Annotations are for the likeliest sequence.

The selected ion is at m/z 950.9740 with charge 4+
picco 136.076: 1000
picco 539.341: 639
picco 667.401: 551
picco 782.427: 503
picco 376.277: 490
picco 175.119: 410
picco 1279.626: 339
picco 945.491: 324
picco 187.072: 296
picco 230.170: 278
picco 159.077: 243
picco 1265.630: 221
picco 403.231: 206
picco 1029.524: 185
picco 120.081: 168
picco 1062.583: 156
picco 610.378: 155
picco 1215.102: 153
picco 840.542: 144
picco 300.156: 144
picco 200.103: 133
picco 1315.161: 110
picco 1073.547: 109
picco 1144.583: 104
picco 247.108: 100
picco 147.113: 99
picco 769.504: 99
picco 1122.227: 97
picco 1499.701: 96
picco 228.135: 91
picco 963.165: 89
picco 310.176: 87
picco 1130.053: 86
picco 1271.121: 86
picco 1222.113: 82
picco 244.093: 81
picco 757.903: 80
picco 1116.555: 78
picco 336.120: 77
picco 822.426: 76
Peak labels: y1 = 376.277 | y2 = 539.341 | y3 = 610.378 | y4 = 667.401 | y5 = 782.427 | y6 = 945.491 | y7 = 1073.547 | y8 = 1144.583 | b2 = 187.072 | b3 = 300.156 | b14 = 1499.701 | b22^2 = 1215.102 | b23^2 = 1279.626 | b23-17^2 = 1271.121 | a2 = 159.077 | internal AQ = 200.103 | internal LN = 228.135 | internal DGA = 244.093 | internal YDG = 336.120 | immonium F = 120.081 | immonium Y = 136.076 | cleaved tag = 230.170
Call: DALNSALDDELARDDRVFILGEEVAQYDGAYK(tmt) (prob. 90%)
Molecular formula: C163[13C]4H259N42[15N]O58 | Calculated mass: 3799.8744 Da | Matched intensity: 72% | Protein match: Pyruvate dehydrogenase E1 component subunit beta, mitochondrial (Pdhb, Q7K5K3)

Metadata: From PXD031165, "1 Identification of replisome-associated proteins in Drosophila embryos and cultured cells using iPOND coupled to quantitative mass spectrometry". The specimen is from Drosophila melanogaster. Protein cleavage by trypsin. Precursor fragmentation: HCD.